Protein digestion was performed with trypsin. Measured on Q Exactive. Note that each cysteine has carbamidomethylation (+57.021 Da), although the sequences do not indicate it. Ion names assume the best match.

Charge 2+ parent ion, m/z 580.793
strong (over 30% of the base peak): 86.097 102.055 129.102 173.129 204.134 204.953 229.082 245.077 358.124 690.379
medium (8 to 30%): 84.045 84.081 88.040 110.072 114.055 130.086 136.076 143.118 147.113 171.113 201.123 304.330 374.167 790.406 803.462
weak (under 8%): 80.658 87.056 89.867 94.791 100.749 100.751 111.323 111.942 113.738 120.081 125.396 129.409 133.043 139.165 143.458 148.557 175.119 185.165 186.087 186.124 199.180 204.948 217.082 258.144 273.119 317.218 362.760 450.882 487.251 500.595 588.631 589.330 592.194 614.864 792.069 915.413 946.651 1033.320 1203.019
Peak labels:
ion	m/z
y_1 +K	147.113
y_2 +G	204.134
y_3 +I	317.218
y_6 +SNA	589.330
y_7 +T	690.379
y_8 +L	803.462
b_1 +[Acetyl]-A	114.055
b_2 +D	229.082
b_3 +E	358.124
y_1-H2O	129.102
y_1-NH3	130.086
y_2-H2O	186.124
internal-SNA	273.119
internal-TSNA	374.167
imm(E-H2O)	84.045
imm(K-NH3)	84.081
imm(L/I)	86.097
imm(N)	87.056
imm(D)	88.040
imm(E)	102.055
ID: [Acetyl]-ADELTSNAIGK [high, 99%]
Mods: acetylation on the N-terminus; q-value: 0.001; Stretches of unproven order: S6-A8